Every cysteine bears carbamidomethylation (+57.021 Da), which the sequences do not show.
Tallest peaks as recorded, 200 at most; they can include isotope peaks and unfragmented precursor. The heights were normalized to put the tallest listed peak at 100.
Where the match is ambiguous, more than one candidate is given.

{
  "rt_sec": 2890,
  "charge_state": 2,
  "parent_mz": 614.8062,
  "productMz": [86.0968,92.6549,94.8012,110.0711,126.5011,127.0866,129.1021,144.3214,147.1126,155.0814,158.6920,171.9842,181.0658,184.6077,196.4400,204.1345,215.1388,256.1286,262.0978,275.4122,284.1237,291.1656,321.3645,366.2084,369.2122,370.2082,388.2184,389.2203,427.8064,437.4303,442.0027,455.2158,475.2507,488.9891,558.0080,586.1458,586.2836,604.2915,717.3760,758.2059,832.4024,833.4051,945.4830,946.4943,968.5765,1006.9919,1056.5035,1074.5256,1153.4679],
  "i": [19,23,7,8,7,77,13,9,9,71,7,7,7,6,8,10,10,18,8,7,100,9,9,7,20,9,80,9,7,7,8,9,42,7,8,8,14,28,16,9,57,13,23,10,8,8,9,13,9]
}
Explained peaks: 147.1126 [y(1)], 204.1345 [y(2)], 291.1656 [y(3)], 388.2184 [y(4)], 475.2507 [y(5)], 604.2915 [y(6)], 717.3760 [y(7)], 832.4024 [y(8)], 945.4830 [y(9)], 1074.5256 [y(10)], 155.0814 [b(2)], 284.1237 [b(3)], 129.1021 [y(1)-18], 370.2082 [y(4)-18], 586.2836 [y(6)-18], 127.0866 [a(2)], 256.1286 [a(3)], 455.2158 [internal-PEID], 86.0968 [immonium L/I], 389.2203 [y(4)+i], 833.4051 [y(8)+i], 946.4943 [y(9)+i]
Peptide candidates:
1. GPEIDIESPSGK (prob. 99%)
Modified residues: none; Molecular formula: C52H85N13O21; Mass error: -0.4 ppm; Intensity explained: 73%; Bond coverage: 10 of 11; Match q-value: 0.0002; From protein: AHNAK nucleoprotein (AHNAK, A0A671VWS5); Species: Sparus aurata; Order taken from the database: G1-P2

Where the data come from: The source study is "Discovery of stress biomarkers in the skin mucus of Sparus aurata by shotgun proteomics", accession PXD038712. Species of origin: Sparus aurata. Sample conditions: material: skin mucus; treatment: hypoxia. The protease used was trypsin. Analysis was carried out on Q Exactive.